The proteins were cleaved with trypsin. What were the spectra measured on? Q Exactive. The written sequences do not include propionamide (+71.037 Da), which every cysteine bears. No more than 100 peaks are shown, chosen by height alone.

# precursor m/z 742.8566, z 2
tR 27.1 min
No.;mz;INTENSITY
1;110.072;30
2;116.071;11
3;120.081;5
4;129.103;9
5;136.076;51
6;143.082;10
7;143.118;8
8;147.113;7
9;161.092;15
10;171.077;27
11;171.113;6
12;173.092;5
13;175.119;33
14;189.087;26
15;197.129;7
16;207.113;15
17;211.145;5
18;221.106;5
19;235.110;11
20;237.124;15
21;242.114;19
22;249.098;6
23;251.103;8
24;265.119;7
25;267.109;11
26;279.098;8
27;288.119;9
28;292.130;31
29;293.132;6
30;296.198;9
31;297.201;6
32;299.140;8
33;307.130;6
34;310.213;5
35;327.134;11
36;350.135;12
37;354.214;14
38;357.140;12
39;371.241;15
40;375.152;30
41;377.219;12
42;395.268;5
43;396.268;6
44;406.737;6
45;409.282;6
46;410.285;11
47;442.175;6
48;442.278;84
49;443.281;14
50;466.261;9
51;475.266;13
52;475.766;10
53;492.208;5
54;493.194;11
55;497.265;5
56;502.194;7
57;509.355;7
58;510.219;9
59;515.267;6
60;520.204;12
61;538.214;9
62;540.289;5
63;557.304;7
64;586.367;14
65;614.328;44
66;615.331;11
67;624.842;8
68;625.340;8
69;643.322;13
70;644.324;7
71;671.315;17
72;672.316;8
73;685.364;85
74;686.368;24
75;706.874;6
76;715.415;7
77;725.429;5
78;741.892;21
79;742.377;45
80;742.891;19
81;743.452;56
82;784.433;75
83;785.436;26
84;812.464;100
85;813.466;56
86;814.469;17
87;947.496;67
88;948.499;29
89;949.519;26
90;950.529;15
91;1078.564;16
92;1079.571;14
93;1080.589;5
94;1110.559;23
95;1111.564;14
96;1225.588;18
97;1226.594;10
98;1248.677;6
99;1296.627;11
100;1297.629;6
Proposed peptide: STADYYVAGDAPVR (99%)
Backbone bonds with an ion: 11 of 13
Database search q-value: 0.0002
Measured neutral mass: 1483.699 Da
Order taken from the database: S1-T2, P12-V13
Explained peaks:
685.364: y7
442.278: y4
784.433: y8
947.496: y9
136.076: imm. Y
614.328: y6
175.119: y1
375.152: b4
948.499: y9 13C
171.077: b2-H2O
189.087: b2
785.436: y8 13C
686.368: y7 13C
1110.559: y10
242.114: b3-H2O
1225.588: y11
161.092: a2
371.241: y3
354.214: y3-NH3
1111.564: y10 13C
443.281: y4 13C
357.140: b4-H2O
350.135: internal ADY
520.204: b5-H2O
615.331: y6 13C
1296.627: y12
327.134: internal YY
1226.594: y11 13C
288.119: internal TAD
510.219: a5
538.214: b5
299.140: internal YY-CO
143.118: internal VA-CO
251.103: internal DY-CO
279.098: internal DY
557.304: y5
197.129: internal PV
1297.629: y12 13C
171.113: internal VA
173.092: internal TA
Probably co-isolated: AYGIEHPEAGVALR (2+), giving b2 235.110, b3 292.130, y6 586.367, b6 671.315, y7 715.415, y8 812.464, y9 949.519, y10 1078.564, y12 1248.677